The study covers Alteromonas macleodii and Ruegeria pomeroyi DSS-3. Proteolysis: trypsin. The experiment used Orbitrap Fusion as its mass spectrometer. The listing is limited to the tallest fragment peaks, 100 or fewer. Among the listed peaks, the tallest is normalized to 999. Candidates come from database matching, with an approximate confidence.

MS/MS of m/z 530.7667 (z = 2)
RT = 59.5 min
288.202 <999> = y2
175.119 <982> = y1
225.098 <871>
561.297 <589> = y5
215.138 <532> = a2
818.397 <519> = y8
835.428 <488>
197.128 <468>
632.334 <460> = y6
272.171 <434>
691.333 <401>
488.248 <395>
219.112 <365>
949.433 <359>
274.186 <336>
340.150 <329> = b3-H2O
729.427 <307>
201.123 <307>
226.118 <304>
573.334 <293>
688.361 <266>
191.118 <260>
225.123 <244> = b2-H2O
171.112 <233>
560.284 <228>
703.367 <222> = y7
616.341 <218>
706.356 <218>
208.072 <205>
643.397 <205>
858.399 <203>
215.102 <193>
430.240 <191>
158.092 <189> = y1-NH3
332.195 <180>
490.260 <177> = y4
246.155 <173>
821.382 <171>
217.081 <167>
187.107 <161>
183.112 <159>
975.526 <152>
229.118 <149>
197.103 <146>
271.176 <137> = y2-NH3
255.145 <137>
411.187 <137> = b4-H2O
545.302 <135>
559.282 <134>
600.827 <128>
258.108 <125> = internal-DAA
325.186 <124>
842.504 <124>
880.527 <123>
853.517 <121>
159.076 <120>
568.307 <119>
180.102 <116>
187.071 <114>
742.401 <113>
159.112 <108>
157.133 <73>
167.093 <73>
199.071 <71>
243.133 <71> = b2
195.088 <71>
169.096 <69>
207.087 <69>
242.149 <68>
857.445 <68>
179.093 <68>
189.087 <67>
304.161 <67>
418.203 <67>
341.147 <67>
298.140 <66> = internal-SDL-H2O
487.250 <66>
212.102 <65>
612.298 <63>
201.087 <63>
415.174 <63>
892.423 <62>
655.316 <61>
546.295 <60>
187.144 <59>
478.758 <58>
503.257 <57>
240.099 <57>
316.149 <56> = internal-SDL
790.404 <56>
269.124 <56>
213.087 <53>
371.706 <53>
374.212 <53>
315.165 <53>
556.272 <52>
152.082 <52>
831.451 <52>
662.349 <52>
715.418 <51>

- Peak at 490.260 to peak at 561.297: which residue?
  The interval measures 71.037 and matches alanine (A), residue mass 71.037.

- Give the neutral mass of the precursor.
  With 1.00728 as the proton mass, (m/z − 1.00728) × 2 = 1059.519 Da.

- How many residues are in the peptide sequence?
  10 residues.

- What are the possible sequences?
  {"ELDAAASDLR": 0.99}

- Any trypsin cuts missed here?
  Missed cleavages: none.

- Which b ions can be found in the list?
  b2.